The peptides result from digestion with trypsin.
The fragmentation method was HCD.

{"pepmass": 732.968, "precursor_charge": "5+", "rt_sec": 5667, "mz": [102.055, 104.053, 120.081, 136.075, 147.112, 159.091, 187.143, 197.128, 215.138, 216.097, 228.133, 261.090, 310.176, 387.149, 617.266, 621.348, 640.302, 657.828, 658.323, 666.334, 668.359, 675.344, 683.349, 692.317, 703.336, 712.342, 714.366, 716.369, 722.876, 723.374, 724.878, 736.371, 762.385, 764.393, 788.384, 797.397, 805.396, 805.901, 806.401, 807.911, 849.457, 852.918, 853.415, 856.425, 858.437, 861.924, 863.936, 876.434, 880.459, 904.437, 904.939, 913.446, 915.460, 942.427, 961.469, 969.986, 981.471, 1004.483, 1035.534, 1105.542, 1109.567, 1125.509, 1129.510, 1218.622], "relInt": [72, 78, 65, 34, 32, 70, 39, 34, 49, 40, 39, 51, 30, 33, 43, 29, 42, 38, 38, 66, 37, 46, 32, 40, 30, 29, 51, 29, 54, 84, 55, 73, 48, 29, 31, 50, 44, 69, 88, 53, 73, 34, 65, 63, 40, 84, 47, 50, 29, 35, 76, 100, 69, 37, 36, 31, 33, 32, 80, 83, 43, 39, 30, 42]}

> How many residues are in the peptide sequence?
A total of 32 residues.

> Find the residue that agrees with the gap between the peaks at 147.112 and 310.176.
The residue mass of tyrosine (Y) is 163.063, which matches the gap of 163.064.

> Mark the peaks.
y_1 147.112, y_2 310.176, y_5 692.317, y_6 805.396, y_7 876.434, y_8 1004.483, y_9 1105.542, y_10 1218.622, y_11^2 683.349, y_13^2 762.385, y_14^2 805.901, y_15^2 856.425, y_16^2 913.446, y_17^2 969.986, b_12^2 675.344, b_14^2 797.397, b_15^2 861.924, y_12-H2O^2 724.878, y_16-H2O^2 904.437, y_16-NH3^2 904.939, y_17-NH3^2 961.469, b_12-H2O^2 666.334, b_13-H2O^2 722.876, b_13-NH3^2 723.374, b_15-H2O^2 852.918, b_15-NH3^2 853.415, internal LT-CO 187.143, internal LT-H2O 197.128, internal LT 215.138, internal NT 216.097, internal NL 228.133, internal ME 261.090, imm. E 102.055, imm. M 104.053, imm. F 120.081, imm. Y 136.075, y_14^2 M+1 806.401

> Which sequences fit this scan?
1) QQEAHAKLDNLTLMEINTSGTFLTQALNHMYK (0.99)